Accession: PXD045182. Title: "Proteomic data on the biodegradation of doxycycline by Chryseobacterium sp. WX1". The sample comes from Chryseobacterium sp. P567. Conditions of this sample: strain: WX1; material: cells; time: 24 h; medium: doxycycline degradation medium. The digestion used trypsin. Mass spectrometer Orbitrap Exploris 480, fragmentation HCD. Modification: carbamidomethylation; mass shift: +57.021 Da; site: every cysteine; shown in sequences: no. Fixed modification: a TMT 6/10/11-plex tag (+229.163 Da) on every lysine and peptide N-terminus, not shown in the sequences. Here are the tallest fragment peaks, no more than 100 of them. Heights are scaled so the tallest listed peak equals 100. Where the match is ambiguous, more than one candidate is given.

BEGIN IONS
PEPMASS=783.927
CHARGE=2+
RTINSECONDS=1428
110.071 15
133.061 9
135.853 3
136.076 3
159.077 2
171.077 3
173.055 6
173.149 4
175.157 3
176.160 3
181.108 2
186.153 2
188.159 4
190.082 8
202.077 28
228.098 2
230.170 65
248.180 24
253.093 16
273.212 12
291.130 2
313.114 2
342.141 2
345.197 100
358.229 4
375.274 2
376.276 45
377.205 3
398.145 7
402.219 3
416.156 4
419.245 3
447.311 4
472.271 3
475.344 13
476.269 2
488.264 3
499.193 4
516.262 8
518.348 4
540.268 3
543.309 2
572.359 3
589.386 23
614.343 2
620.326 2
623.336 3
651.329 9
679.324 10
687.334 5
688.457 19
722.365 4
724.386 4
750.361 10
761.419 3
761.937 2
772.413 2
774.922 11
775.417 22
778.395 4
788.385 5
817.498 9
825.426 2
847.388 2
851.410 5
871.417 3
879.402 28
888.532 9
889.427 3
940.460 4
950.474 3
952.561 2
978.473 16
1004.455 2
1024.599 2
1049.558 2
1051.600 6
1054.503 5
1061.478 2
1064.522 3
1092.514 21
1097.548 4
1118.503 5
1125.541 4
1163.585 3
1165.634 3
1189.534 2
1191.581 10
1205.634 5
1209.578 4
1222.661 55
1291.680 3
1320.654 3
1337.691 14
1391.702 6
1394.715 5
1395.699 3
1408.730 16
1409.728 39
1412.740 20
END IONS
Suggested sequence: N[Deamidated]GNYAEVNVK
Certainty: almost certain
Modifications: deamidation on N1; Formula: C63[13C]8H113N15[15N]2O22; Calculated monoisotopic mass: 1565.8455 Da; Share of listed intensity explained: 58%; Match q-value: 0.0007; Observed mass: 1565.839 Da
Peak labels:
  376.276 y1
  475.344 y2
  589.386 y3
  688.457 y4
  817.498 y5
  888.532 y6
  1051.600 y7
  1165.634 y8
  1222.661 y9
  345.197 b1
  402.219 b2
  516.262 b3
  679.324 b4
  750.361 b5
  879.402 b6
  978.473 b7
  1092.514 b8
  1191.581 b9
  572.359 y3-NH3
  1205.634 y9-NH3
  488.264 a3
  651.329 a4
  722.365 a5
  851.410 a6
  950.474 a7
  1064.522 a8
  1163.585 a9
  774.922 prec-H2O++
  775.417 prec-NH3++
  136.076 imm(Y)
  230.170 whole tag